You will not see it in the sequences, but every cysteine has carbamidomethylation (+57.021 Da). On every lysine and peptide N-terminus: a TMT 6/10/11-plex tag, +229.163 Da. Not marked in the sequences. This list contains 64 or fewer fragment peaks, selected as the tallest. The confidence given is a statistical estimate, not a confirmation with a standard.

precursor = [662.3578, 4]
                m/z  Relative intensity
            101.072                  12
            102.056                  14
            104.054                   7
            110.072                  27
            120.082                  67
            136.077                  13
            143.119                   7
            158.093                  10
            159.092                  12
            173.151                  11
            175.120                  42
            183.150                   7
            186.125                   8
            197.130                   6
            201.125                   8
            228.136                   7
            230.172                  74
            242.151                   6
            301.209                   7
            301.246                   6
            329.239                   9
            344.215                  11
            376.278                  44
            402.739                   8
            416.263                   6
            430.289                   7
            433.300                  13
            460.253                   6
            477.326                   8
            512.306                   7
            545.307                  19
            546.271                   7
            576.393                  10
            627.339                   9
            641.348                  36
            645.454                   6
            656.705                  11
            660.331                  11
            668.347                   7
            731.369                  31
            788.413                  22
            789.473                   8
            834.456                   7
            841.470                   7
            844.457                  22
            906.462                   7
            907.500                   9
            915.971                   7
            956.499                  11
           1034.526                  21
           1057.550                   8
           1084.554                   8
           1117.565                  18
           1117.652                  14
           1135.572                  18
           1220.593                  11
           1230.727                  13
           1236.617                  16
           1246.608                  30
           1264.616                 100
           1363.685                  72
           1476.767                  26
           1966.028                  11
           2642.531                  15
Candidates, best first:
- HINTHSDTEVLLNVLADELQR (0.99)
Modified residues: only the fixed ones
Calculated mass: 2645.3976 Da
Backbone bonds with an ion: 12 of 20
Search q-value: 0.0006
Protein match: Amidophosphoribosyltransferase (purF, Q0K8I2)
Location: 122-142
Taxon: Cupriavidus necator
Observed mass: 2645.402 Da
Order not shown by the fragments: H1-S6, L12-V14, L19-Q20
Ion assignments:
m/z 101.072: Imm-Q
m/z 102.056: Imm-E
m/z 110.072: Imm-H
m/z 158.093: y1-NH3
m/z 175.120: y1
m/z 228.136: int(IN)
m/z 230.172: tag ion
m/z 242.151: int(LQ)
m/z 416.263: y3
m/z 460.253: b6++
m/z 545.307: y4
m/z 660.331: y5
m/z 731.369: y6
m/z 844.457: y7
m/z 1034.526: b7
m/z 1117.565: b8-H2O
m/z 1135.572: b8
m/z 1236.617: a9
m/z 1246.608: b9-H2O
m/z 1264.616: b9
m/z 1363.685: b10
m/z 1476.767: b11

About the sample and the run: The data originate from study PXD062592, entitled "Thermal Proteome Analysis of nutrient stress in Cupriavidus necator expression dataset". Sample from Cupriavidus necator H16. The proteins were cleaved with trypsin. Instrument | Q Exactive. The peak lists were processed by MaxQuant, which moves fragments of known charge to their 1+ m/z.